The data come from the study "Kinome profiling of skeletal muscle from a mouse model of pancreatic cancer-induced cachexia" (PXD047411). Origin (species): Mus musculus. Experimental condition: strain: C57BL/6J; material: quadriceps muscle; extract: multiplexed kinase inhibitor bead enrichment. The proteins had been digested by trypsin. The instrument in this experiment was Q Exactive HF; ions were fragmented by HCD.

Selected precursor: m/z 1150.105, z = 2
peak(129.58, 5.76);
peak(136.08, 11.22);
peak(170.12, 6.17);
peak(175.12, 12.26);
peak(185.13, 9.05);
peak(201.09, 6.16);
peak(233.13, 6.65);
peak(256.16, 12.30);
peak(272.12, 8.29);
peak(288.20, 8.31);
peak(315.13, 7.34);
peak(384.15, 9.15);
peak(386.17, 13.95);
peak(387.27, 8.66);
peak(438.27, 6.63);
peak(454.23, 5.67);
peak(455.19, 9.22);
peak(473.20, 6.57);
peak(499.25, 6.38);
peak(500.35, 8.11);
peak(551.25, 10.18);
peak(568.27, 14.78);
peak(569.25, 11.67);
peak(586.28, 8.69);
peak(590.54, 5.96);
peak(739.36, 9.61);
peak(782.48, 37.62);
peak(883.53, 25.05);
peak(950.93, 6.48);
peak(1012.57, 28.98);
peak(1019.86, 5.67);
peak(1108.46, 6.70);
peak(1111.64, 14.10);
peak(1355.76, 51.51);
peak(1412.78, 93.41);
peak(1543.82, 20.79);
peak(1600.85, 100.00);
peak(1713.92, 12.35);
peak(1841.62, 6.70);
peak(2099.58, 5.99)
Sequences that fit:
1) IAAENSIGMGPFVETPNALVIR (99%)
Calculated monoisotopic mass: 2298.2042 Da
Matched intensity: 82%
Bond coverage: 16 of 21
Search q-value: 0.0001
Neutral mass: 2298.195 Da
Explained peaks: 175.12 [y(1)] | 288.20 [y(2)] | 387.27 [y(3)] | 500.35 [y(4)] | 782.48 [y(7)] | 883.53 [y(8)] | 1012.57 [y(9)] | 1111.64 [y(10)] | 1355.76 [y(12)] | 1412.78 [y(13)] | 1543.82 [y(14)] | 1600.85 [y(15)] | 1713.92 [y(16)] | 185.13 [b(2)] | 256.16 [b(3)] | 499.25 [b(5)] | 586.28 [b(6)] | 568.27 [b(6)-H2O] | 569.25 [b(6)-NH3] | 739.36 [b(8)-NH3] | 201.09 [internal AE] | 272.12 [internal AAE] | 315.13 [internal AEN] | 386.17 [internal AAEN]